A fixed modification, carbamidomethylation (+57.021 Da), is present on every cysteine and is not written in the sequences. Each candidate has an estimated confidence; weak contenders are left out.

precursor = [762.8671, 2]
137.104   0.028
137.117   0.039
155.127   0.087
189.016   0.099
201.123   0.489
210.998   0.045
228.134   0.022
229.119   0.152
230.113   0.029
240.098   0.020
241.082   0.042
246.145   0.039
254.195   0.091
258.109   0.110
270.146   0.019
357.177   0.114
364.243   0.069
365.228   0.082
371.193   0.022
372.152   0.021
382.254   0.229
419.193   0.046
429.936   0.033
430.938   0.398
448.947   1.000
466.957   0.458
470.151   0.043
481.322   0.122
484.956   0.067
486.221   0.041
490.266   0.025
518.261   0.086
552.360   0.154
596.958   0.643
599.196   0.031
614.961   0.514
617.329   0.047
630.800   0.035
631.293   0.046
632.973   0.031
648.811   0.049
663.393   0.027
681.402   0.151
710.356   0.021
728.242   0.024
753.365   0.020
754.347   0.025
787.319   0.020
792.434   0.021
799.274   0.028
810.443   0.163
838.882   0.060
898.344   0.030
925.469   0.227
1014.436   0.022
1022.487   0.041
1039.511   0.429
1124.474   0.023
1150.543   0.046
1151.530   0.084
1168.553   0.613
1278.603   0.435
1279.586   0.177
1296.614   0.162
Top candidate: DIQENDEEAVQVK[Label:13C(6)15N(2)]
Confidence: 0.99
Chemical formula: C56[13C]6H101N15[15N]2O27; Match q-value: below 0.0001; Protein match: 26S proteasome non-ATPase regulatory subunit 11 (PSMD11, O00231); Protein positions: 34-46; Species: Homo sapiens; Order not fixed by the main ion series: D1-I2
Peak assignments: {"155.127": "y1+", "254.195": "y2+", "382.254": "y3+", "481.322": "y4+", "552.360": "y5+", "681.402": "y6+", "810.443": "y7+", "925.469": "y8+", "1039.511": "y9+", "1168.553": "y10+", "1296.614": "y11+", "648.811": "y11++", "229.119": "b2+", "357.177": "b3+", "486.221": "b4+", "137.117": "y1-H2O+", "364.243": "y3-H2O+", "365.228": "y3-NH3+", "663.393": "y6-H2O+", "792.434": "y7-H2O+", "1022.487": "y9-NH3+", "1150.543": "y10-H2O+", "1151.530": "y10-NH3+", "1278.603": "y11-H2O+", "1279.586": "y11-NH3+", "201.123": "a2+", "754.347": "precursor-NH3++", "228.134": "int(VQ)", "230.113": "int(QE-CO)", "240.098": "int(QE-H2O)", "258.109": "int(QE)", "371.193": "int(IQE)", "372.152": "int(QEN)"}

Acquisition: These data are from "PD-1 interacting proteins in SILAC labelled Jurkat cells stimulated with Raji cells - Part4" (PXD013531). The sample was taken from Homo sapiens. Proteins were proteolysed with trypsin. The spectra were recorded on Orbitrap Fusion Lumos. Where isotope peaks gave a fragment's charge, it was converted to its singly charged m/z.